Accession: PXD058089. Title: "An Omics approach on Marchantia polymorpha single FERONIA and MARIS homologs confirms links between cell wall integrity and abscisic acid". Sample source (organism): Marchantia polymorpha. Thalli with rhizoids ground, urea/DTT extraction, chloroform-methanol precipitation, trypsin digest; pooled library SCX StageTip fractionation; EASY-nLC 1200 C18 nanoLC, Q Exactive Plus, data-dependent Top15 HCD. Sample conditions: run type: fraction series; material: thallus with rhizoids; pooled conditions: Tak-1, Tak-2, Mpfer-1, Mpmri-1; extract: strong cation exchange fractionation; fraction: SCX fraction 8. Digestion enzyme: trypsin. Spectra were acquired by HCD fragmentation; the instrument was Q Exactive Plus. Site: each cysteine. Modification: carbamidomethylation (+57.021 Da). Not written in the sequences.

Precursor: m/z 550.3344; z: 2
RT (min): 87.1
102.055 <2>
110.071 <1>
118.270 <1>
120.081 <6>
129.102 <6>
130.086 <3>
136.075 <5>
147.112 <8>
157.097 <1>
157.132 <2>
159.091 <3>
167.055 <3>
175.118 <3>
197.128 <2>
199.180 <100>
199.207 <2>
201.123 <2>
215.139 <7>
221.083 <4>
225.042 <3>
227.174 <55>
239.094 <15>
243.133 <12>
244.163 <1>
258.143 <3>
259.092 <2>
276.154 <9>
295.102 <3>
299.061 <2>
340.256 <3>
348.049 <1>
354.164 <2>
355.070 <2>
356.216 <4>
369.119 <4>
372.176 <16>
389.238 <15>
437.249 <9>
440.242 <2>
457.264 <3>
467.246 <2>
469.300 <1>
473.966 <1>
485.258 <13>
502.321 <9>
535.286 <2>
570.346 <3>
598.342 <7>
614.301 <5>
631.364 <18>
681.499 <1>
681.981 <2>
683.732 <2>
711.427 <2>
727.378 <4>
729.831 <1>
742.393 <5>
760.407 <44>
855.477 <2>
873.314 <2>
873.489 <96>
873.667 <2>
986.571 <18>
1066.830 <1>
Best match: LLIEEILEK
Probability: 99%
Elemental formula: C51H90N10O16
Bond coverage: 8 of 8
Precursor neutral mass: 1098.654 Da
Order not fixed by the main ion series: none
Peaks accounted for:
102.055 <2> imm(E)
110.071 <1> unknown
118.270 <1> unknown
120.081 <6> unknown
129.102 <6> y1-H2O
130.086 <3> y1-NH3
136.075 <5> unknown
147.112 <8> y1
157.097 <1> unknown
157.132 <2> unknown
159.091 <3> unknown
167.055 <3> unknown
175.118 <3> unknown
197.128 <2> unknown
199.180 <100> a2
199.207 <2> unknown
201.123 <2> unknown
215.139 <7> int(IE-CO)
221.083 <4> unknown
225.042 <3> unknown
227.174 <55> b2
239.094 <15> unknown
243.133 <12> int(IE)
244.163 <1> unknown
258.143 <3> y2-H2O
259.092 <2> int(EE)
276.154 <9> y2
295.102 <3> unknown
299.061 <2> unknown
340.256 <3> b3
348.049 <1> unknown
354.164 <2> int(IEE-H2O)
355.070 <2> unknown
356.216 <4> int(LIE)
369.119 <4> unknown
372.176 <16> int(IEE)
389.238 <15> y3
437.249 <9> y7²⁺
440.242 <2> unknown
457.264 <3> unknown
467.246 <2> unknown
469.300 <1> b4
473.966 <1> unknown
485.258 <13> int(LIEE)
502.321 <9> y4
535.286 <2> unknown
570.346 <3> a5
598.342 <7> b5
614.301 <5> unknown
631.364 <18> y5
681.499 <1> unknown
681.981 <2> unknown
683.732 <2> unknown
711.427 <2> b6
727.378 <4> unknown
729.831 <1> unknown
742.393 <5> y6-H2O
760.407 <44> y6
855.477 <2> y7-H2O
873.314 <2> unknown
873.489 <96> y7
873.667 <2> unknown
986.571 <18> y8
1066.830 <1> unknown